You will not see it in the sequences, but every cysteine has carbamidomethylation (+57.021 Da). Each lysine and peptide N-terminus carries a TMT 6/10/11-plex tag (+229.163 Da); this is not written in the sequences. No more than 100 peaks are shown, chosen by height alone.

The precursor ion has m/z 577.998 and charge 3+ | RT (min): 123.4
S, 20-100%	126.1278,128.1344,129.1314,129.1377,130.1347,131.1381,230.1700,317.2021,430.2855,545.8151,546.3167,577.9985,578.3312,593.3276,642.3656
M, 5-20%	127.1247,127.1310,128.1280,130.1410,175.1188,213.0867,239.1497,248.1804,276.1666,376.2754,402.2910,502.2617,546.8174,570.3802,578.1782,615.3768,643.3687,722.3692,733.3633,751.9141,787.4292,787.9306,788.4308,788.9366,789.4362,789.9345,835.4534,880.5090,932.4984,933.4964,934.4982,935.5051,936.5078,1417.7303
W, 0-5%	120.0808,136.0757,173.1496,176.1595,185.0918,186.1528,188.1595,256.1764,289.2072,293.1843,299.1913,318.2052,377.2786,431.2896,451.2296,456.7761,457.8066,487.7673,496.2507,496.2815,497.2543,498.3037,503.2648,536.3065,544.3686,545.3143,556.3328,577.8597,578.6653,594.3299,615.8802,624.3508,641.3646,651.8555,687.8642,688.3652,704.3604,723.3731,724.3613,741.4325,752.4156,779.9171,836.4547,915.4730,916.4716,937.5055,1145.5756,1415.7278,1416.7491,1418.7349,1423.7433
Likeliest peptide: SLPDVRLEGCK - 99%
Modifications: only the fixed ones
Formula: C69[13C]8H132N18[15N]2O22S
Share of listed intensity explained: 72%
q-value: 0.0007
Order not shown by the fragments: P3-D4
Peak annotations:
mz,ion
376.2754,y1 +K
536.3065,y2 +C
593.3276,y3 +G
722.3692,y4 +E
835.4534,y5 +L
496.2815,y6 2+ +R
545.8151,y7 2+ +V
651.8555,y9 2+ +PD
317.2021,b1 +S
430.2855,b2 +L
642.3656,b4 +PD
741.4325,b5 +V
704.3604,y4-H2O
487.7673,y6-NH3 2+
624.3508,b4-H2O
880.5090,b6-NH3
289.2072,a1
402.2910,a2
577.9985,prec 3+
185.0918,internal PD-CO
213.0867,internal PD
256.1764,internal VR
498.3037,internal VRLE
230.1700,cleaved tag
126.1278,reporter ion
127.1247,reporter ion
127.1310,reporter ion
128.1280,reporter ion
128.1344,reporter ion
129.1314,reporter ion
129.1377,reporter ion
130.1347,reporter ion
130.1410,reporter ion
131.1381,reporter ion
318.2052,b1 iso1
377.2786,y1 iso1
431.2896,b2 iso1
546.3167,y7 2+ iso1
546.8174,y7 2+ iso2
578.3312,prec 3+ iso1
578.6653,prec 3+ iso2
594.3299,y3 iso1
643.3687,b4 iso1
723.3731,y4 iso1
836.4547,y5 iso1

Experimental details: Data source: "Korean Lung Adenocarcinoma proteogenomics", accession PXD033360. The material is from Homo sapiens. Sample details: material: lung tissue; clinical group: never-smoker lung adenocarcinoma without EGFR or ALK alteration; extract: tryptic peptides, high-pH reversed-phase fraction, global proteome; fraction: 2. The peptides result from digestion with trypsin. Setup: Q Exactive, HCD.